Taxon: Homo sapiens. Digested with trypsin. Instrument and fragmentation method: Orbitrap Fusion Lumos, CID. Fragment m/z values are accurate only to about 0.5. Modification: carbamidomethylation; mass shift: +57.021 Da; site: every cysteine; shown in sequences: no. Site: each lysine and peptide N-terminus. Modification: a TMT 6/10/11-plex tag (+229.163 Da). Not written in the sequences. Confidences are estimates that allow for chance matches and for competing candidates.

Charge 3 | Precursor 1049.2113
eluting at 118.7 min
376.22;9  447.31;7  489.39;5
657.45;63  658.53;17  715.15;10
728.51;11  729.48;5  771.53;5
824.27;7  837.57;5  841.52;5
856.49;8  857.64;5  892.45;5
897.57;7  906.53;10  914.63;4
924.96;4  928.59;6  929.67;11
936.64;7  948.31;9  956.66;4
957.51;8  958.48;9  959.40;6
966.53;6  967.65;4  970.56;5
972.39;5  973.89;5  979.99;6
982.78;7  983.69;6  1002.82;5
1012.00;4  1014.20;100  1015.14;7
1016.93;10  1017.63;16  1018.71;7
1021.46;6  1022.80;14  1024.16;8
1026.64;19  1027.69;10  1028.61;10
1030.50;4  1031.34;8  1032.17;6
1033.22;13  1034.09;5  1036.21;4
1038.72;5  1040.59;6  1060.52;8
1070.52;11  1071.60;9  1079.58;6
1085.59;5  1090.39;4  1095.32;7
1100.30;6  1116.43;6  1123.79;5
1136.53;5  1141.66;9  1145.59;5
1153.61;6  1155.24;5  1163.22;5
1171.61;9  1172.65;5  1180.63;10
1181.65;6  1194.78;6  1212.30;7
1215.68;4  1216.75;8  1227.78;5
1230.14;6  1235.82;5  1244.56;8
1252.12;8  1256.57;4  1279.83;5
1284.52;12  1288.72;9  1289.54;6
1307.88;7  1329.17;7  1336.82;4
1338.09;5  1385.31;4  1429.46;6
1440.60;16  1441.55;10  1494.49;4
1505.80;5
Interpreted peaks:
- 376.22: y1
- 489.39: y2
- 837.57: y5
- 966.53: y6
- 1079.58: y7
- 1216.75: y8
- 1038.72: y16(2+)
- 1095.32: y17(2+)
- 1252.12: y20(2+)
- 957.51: b7
- 1070.52: b8
- 1171.61: b9
- 1155.24: b19(2+)
- 1153.61: b9-H2O
- 1284.52: b21-H2O(2+)
- 967.65: y6 M+1
- 1071.60: b8 M+1
- 1172.65: b9 M+1
Possible sequences:
* QLGDNEAITQ(deam)EIVGCAHLENYALK [0.45]
* QLGDN(deam)EAITQEIVGCAHLENYALK [0.30]
The doubt is over which residue is modified.